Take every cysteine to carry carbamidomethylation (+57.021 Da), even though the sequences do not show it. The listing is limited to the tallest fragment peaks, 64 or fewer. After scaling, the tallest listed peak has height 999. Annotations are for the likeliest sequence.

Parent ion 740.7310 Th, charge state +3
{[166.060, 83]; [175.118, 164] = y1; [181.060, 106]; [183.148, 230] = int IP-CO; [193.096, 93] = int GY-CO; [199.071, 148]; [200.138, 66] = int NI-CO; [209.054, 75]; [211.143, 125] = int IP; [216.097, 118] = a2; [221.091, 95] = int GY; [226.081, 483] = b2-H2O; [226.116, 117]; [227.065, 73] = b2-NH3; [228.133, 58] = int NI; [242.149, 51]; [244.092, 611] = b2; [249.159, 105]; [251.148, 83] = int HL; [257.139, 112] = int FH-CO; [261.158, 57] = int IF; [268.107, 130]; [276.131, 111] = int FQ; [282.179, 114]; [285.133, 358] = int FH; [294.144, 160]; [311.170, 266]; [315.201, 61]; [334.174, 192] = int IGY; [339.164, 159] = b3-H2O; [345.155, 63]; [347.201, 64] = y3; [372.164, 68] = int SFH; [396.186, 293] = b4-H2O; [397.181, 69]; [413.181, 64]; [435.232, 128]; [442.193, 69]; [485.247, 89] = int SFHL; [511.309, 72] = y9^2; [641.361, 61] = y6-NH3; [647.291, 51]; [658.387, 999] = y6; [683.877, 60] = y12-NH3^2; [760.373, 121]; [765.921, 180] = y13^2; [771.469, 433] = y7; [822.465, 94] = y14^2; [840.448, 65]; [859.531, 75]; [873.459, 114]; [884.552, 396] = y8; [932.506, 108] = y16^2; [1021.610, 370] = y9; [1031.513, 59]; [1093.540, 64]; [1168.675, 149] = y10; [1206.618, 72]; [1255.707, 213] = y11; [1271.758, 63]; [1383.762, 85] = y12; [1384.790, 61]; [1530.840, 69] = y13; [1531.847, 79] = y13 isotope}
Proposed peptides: {"ENIGYIFQSFHLIPTLTAR": "confident, 99%"}
Chemical formula: C104H158N26O28 | Mass error: -1.2 ppm | Bond coverage: 13 of 18 | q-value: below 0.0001 | Protein's organism: Nitrospira moscoviensis | Stretches of unproven order: E1-N2, G4-Y5, P14-L16, T17-A18

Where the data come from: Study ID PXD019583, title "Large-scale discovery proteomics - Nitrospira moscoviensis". The sample analysed here came from Nitrospira moscoviensis. Sample details: run type: fraction series; strain: M-1; genome: NZ_CP011801.1; material: cells; medium: NOB mineral salts medium with nitrite; setting: membrane bioreactor, steady state; extract: soluble protein fraction, high pH reversed-phase fractionated; fraction: high pH fraction 8. Digestion of the proteins employed trypsin. MS instrument: Q Exactive.